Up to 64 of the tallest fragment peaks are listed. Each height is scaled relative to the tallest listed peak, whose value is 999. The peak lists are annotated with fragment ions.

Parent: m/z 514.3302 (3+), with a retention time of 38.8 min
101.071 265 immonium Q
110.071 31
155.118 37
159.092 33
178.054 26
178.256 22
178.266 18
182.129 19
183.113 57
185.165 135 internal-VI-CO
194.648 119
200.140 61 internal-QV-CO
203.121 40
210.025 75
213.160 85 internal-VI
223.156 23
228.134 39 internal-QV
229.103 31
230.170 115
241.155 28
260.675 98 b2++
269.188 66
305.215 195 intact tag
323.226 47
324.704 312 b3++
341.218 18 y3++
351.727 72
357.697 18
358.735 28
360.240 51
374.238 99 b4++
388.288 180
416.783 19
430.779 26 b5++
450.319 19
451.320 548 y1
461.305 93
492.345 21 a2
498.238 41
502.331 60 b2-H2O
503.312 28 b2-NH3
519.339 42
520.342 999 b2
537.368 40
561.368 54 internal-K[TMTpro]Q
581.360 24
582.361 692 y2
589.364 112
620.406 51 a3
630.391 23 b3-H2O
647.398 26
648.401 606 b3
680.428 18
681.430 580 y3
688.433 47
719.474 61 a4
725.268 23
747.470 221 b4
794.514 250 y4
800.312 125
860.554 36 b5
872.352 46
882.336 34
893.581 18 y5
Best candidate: SK[TMTpro]QVIVMK[TMTpro]
Probability correct: 0.99
PTMs: a TMTpro tag on K2 and a TMTpro tag on K8
Precursor mass error: +1.3 ppm
Explained intensity: 75%
Bond coverage: 6 of 7
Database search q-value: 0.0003
Stretches of unproven order: S1-K2

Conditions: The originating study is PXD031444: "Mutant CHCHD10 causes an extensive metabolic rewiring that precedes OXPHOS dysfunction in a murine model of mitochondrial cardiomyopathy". Species sampled: Mus musculus. Conditions of this sample: material: heart. Protease used: trypsin. The instrument in this experiment was Orbitrap Fusion Lumos; ions were fragmented by HCD.